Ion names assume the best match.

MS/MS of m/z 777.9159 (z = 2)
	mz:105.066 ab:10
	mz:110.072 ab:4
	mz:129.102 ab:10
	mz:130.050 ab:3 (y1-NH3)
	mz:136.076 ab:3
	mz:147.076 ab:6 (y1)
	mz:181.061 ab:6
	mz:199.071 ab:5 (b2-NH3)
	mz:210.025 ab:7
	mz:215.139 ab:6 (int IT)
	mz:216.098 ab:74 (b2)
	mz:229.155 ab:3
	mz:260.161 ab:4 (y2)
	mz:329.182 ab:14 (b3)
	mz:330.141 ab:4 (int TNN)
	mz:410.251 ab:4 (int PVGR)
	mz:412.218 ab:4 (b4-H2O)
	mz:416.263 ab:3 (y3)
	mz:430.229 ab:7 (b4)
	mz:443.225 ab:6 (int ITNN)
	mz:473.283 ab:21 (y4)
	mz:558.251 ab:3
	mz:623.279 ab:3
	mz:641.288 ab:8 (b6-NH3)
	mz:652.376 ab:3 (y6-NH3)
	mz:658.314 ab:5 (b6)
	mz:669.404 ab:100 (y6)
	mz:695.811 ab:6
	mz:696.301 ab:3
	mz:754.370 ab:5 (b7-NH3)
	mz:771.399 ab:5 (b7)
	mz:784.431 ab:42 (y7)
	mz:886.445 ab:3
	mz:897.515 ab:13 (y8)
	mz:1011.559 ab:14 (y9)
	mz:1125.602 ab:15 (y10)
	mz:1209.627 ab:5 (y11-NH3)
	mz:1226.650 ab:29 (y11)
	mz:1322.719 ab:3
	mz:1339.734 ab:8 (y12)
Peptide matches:
1. SQITNNIDPVGRIQ: confident, 99%
Elemental formula: C65H111N21O23; Error: +0.7 ppm; Matched intensity: 87%; Backbone bonds with an ion: 11 of 13; Protein: Guanine nucleotide-binding protein G(I)/G(S)/G(T) subunit beta-1 (GNB1, P62873); Cleavage: one end was not made by the enzyme; Stretches of unproven order: S1-Q2, P9-V10

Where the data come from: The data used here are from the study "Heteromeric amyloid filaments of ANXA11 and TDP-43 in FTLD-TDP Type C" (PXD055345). The sample material stems from Homo sapiens. Sample conditions: material: prefrontal cortex, sarkosyl-insoluble filament extract; clinical group: FTLD-TDP type C; extract: sarkosyl-insoluble, chymotrypsin digest; fraction: 3. Protease used: chymotrypsin. Data were collected with HCD fragmentation on Q Exactive Plus.